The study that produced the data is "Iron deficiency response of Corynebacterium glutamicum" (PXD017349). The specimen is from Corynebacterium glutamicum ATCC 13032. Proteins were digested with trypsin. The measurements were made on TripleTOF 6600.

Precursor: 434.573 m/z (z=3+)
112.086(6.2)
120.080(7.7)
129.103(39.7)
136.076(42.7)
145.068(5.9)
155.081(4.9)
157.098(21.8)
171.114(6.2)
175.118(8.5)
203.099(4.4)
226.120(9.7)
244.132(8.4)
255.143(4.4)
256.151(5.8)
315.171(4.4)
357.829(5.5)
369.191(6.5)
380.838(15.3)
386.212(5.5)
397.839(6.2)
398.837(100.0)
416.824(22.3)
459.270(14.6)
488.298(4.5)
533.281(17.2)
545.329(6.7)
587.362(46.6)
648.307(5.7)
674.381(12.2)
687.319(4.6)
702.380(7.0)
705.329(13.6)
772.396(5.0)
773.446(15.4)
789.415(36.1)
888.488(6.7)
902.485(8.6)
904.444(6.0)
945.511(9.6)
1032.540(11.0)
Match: IGVSGVSDVRQGK
Match confidence: fairly high
Mods: none
Molecular formula: C54H96N18O19
Calculated monoisotopic mass: 1300.7099 Da
Matched intensity: 33%
Bond coverage: 8 of 12
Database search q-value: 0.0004
Source protein: Phosphoribosylformylglycinamidine synthase subunit PurS (purS, Q8NMI3)
Organism: Corynebacterium glutamicum
Neutral mass: 1300.697 Da
Peak annotations:
| m/z | ion |
|---|---|
| 112.086 | imm(R-NH3) |
| 129.103 | y1-H2O |
| 171.114 | b2 |
| 315.171 | y3-NH3 |
| 386.212 | y7-H2O++ |
| 488.298 | y4 |
| 587.362 | y5 |
| 702.380 | y6 |
| 772.396 | y7-NH3 |
| 789.415 | y7 |
| 888.488 | y8 |
| 945.511 | y9 |
| 1032.540 | y10 |